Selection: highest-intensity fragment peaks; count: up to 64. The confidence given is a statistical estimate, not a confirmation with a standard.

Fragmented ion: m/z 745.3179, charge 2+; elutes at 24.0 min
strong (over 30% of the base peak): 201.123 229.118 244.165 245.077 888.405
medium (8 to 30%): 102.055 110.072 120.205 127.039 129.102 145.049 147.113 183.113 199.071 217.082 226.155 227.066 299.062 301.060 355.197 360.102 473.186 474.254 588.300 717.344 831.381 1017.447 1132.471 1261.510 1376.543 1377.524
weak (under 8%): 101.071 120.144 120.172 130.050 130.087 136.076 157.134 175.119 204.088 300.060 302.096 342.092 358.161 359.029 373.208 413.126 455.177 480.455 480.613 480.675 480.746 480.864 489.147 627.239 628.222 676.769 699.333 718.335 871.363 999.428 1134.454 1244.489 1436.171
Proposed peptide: LDEDEGNENTEPK
ID confidence: 0.99
Mods: none
Calculated monoisotopic mass: 1488.6216 Da
Precursor mass error: -0.2 ppm
Backbone bonds with an ion: 12 of 12
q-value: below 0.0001
Observed mass: 1488.621 Da
Fragment matches: 244.17 y(2), 229.12 b(2), 888.41 y(8), 245.08 int DE, 201.12 a(2), 1017.45 y(9), 1132.47 y(10), 129.10 y(1)-18, 360.10 int DED, 355.20 y(3)-18, 217.08 int DE-28, 588.30 y(5), 102.06 imm. E, 147.11 y(1), 1261.51 y(11), 1376.54 y(12), 717.34 y(6), 227.07 int DE-18, 226.16 y(2)-18, 831.38 y(7), 474.25 y(4), 473.19 b(4), 358.16 b(3), 999.43 y(9)-18, 699.33 y(6)-18, 342.09 int DED-18, 373.21 y(3), 1244.49 y(11)-17, 489.15 int DEDE, 302.10 int DEG, 455.18 b(4)-18, 130.09 y(1)-17

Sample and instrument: The sample comes from Drosophila melanogaster. Proteolytic enzyme: trypsin. Spectra from Q Exactive, fragmentation method HCD.